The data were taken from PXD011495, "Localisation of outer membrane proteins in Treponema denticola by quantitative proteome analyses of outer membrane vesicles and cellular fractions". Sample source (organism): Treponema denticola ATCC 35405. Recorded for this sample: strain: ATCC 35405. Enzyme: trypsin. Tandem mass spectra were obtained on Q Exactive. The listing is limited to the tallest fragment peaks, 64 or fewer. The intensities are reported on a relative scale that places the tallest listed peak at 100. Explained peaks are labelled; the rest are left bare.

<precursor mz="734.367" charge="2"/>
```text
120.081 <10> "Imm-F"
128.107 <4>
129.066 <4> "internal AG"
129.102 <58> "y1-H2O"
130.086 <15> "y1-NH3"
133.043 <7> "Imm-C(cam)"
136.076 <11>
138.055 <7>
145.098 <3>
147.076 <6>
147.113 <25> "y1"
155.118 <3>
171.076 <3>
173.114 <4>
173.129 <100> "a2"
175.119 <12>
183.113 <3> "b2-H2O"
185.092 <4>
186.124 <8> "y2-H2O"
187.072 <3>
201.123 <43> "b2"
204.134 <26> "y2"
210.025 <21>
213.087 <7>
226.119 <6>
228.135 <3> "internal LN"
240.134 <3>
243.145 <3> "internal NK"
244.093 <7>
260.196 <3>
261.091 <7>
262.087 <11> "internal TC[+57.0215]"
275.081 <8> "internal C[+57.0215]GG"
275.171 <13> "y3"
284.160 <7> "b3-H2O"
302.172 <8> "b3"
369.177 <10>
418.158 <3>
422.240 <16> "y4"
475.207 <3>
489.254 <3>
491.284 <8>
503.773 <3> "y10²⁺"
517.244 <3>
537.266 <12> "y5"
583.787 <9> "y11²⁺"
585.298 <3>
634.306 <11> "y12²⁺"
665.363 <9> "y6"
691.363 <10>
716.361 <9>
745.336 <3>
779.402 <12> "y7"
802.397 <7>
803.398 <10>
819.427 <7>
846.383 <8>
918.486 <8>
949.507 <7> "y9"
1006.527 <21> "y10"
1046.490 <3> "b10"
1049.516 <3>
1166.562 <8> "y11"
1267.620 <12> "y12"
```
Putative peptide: TVTC[+57.0215]GGLNKDFAGK
Confidence: 0.99
Not ruled out: nothing close
Modified residues: carbamidomethylation on C4; Formula: C62H102N18O21S; Monoisotopic mass: 1466.7188 Da; Matched intensity: 69%; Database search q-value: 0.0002; Taxon: Treponema denticola; Observed mass: 1466.719 Da